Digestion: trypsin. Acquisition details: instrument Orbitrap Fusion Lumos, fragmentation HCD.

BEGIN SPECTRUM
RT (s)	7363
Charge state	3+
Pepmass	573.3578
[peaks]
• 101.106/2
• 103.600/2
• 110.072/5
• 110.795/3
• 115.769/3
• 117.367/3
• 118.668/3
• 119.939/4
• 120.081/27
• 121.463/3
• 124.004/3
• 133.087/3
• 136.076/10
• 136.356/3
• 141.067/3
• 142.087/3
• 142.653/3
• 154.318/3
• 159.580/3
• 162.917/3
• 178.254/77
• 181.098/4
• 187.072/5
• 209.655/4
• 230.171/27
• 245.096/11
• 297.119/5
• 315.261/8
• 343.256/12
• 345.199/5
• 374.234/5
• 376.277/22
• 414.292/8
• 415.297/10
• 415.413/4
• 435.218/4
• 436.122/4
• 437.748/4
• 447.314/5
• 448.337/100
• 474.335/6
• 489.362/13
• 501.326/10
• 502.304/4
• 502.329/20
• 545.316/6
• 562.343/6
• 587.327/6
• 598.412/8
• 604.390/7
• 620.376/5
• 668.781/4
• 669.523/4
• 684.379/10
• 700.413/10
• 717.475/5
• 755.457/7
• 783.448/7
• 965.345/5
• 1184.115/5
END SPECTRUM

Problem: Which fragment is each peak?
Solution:
120.081,imm F
230.171,cleaved tag
376.277,y1
489.362,y2
545.316,b3
604.390,y3
717.475,y4
755.457,b5

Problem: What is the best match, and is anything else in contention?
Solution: (+229.16)-TVDPLFVLDLK(+229.16), 99%

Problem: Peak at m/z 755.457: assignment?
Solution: m/z 755.457 represents b5, namely the first 5 residues (TVDPL), charge 1+.

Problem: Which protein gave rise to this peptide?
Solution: Secreted protein (Dhaf_3465, B8FQ22), residues 464 to 474.

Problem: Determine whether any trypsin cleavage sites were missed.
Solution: Missed cleavages: none.